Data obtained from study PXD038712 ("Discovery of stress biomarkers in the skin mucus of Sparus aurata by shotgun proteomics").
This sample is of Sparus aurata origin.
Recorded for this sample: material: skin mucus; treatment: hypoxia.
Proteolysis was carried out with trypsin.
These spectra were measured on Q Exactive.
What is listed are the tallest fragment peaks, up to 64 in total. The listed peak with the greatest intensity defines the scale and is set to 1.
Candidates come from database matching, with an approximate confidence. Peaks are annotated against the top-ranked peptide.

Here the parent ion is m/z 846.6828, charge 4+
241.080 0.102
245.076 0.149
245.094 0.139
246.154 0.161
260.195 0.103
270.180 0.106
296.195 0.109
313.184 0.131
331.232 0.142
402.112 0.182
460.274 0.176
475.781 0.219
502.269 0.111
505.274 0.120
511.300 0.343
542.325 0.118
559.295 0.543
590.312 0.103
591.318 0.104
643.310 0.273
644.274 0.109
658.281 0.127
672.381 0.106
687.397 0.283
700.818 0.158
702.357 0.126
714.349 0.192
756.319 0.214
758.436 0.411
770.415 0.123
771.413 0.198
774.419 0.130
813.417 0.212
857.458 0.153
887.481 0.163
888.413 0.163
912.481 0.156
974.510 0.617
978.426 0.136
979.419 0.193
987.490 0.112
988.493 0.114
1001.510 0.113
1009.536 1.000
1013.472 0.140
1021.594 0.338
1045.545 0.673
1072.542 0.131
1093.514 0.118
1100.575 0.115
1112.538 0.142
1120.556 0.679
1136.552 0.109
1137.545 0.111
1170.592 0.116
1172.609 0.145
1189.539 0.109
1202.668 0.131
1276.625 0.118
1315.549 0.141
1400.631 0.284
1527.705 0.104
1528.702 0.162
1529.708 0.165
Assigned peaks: y2 (260.195), y3 (331.232), y4 (460.274), y6 (687.397), y7 (758.436), y8 (887.481), y9 (974.510), y10 (1045.545), b8++ (475.781), b9 (1021.594), b9++ (511.300), b15++ (774.419), b22++ (1120.556)
Match: KRPMPLNIAPSGDGLSTSTNSDVASEANLEALK 0.90
Elemental formula: C142H239N41O52S
Mass error: -0.5 ppm
Intensity explained: 33%
Bonds covered: 12 of 32
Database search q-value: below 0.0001
From protein: Dual specificity mitogen-activated protein kinase kinase 2 (map2k2b, A0A671X2R8)
Neutral mass: 3382.702 Da
Likely co-fragmented peptide: KIVGIGYNC(cam)MPNGC(cam)DGQLPWTR (3+, m/z 846.06): y4 (559.295), y5 (672.381), y7 (857.458), b10 (1136.552), y10 (1189.539), y12 (1400.631)